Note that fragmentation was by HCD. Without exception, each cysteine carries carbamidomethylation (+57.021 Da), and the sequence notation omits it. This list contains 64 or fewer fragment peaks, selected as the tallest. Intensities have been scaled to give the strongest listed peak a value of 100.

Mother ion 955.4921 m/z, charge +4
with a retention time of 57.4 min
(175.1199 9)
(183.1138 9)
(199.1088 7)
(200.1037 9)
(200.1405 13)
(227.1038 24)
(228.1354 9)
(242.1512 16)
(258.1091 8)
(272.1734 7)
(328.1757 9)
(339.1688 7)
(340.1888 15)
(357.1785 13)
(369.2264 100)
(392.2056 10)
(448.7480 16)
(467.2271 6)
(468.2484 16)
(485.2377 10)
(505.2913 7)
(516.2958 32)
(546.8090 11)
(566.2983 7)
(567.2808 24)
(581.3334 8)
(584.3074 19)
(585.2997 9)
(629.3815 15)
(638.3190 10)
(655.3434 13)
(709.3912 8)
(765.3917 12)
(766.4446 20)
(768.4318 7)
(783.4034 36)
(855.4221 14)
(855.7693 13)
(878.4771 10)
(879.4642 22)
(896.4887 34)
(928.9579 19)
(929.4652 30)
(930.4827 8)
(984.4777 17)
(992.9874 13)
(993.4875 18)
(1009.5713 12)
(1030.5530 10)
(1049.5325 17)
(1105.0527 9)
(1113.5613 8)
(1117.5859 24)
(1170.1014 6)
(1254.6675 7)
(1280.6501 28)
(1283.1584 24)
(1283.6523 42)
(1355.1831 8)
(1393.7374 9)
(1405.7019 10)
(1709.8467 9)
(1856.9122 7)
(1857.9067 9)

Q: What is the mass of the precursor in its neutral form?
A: The calculation (m/z − 1.00728) × 4 returns 3817.939 Da.

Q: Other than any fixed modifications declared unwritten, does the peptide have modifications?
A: No, nothing to report.

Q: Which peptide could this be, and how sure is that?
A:
- QVEQVAQLLTGSPELQLQFSNDIYSTYHLFPPR (high)

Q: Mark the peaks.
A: 175.1199 [y1+]; 272.1734 [y2+]; 369.2264 [y3+]; 516.2958 [y4+]; 629.3815 [y5+]; 766.4446 [y6+]; 1030.5530 [y8+]; 1117.5859 [y9+]; 1280.6501 [y10+]; 1393.7374 [y11+]; 1709.8467 [y14+]; 855.4221 [y14++]; 1856.9122 [y15+]; 928.9579 [y15++]; 992.9874 [y16++]; 1049.5325 [y17++]; 1113.5613 [y18++]; 1170.1014 [y19++]; 1283.1584 [y21++]; 855.7693 [y21+++]; 1355.1831 [y23++]; 1405.7019 [y24++]; 228.1354 [b2+]; 357.1785 [b3+]; 485.2377 [b4+]; 584.3074 [b5+]; 655.3434 [b6+]; 783.4034 [b7+]; 896.4887 [b8+]; 1009.5713 [b9+]; 1254.6675 [b12+]; 984.4777 [y16-NH3++]; 1105.0527 [y18-NH3++]; 339.1688 [b3-H2O+]; 467.2271 [b4-H2O+]; 566.2983 [b5-H2O+]; 567.2808 [b5-NH3+]; 638.3190 [b6-NH3+]; 765.3917 [b7-H2O+]; 878.4771 [b8-H2O+]; 879.4642 [b8-NH3+]; 200.1405 [a2+]; 199.1088 [internal PE-CO]; 200.1037 [internal AQ]; 227.1038 [internal PE]; 242.1512 [internal QL]; 258.1091 [internal EQ]; 340.1888 [internal PEL]; 468.2484 [internal PELQ]; 581.3334 [internal PELQL]; 709.3912 [internal PELQLQ]; 929.4652 [y15++ M+1]; 993.4875 [y16++ M+1]; 1283.6523 [y21++ M+1]; 1857.9067 [y15+ M+1]